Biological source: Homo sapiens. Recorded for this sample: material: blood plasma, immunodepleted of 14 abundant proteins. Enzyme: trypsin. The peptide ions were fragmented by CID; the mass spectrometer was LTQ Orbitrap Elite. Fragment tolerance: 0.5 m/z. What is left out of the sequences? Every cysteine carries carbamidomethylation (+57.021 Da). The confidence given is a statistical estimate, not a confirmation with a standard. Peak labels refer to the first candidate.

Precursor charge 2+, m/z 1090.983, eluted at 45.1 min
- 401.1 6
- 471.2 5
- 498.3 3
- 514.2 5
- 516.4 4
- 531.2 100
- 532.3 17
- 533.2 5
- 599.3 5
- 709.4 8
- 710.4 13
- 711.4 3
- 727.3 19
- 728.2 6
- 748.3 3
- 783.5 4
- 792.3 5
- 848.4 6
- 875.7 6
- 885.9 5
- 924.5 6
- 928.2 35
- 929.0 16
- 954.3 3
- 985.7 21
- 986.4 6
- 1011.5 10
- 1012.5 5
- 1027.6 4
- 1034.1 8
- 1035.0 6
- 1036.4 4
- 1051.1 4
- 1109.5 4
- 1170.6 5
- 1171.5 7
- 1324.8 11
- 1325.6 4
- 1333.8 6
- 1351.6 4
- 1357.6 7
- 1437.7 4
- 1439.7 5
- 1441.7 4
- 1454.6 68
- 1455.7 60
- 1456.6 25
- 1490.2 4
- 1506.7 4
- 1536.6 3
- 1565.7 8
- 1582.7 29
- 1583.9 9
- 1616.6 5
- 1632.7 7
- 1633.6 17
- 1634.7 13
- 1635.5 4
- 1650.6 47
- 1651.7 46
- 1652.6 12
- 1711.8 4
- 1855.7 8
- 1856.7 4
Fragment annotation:
ion	m/z
b5	471.2
y4-17	514.2
y4	531.2
y4 M+1	532.3
b6	599.3
b7-18	709.4
b7-17	710.4
b7-17 M+1	711.4
b7	727.3
b7 M+1	728.2
y7	848.4
y15(2+)	928.2
y16(2+)	985.7
y8	1011.5
y8 M+1	1012.5
y17(2+)	1034.1
b10	1170.6
y9	1171.5
y10	1357.6
y11-17	1437.7
y11	1454.6
y11 M+1	1455.7
y12-17	1565.7
y12	1582.7
y12 M+1	1583.9
b14-18	1632.7
b14-17	1633.6
b14-17 M+1	1634.7
b14	1650.6
b14 M+1	1651.7
Rank 1: NPDSGKQPWCYTTDPCVR
Posterior probability: 0.99
Chemical formula: C92H137N27O31S2
Theoretical neutral mass: 2179.9415 Da
Share of listed intensity explained: 75%
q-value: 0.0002
Observed mass: 2179.951 Da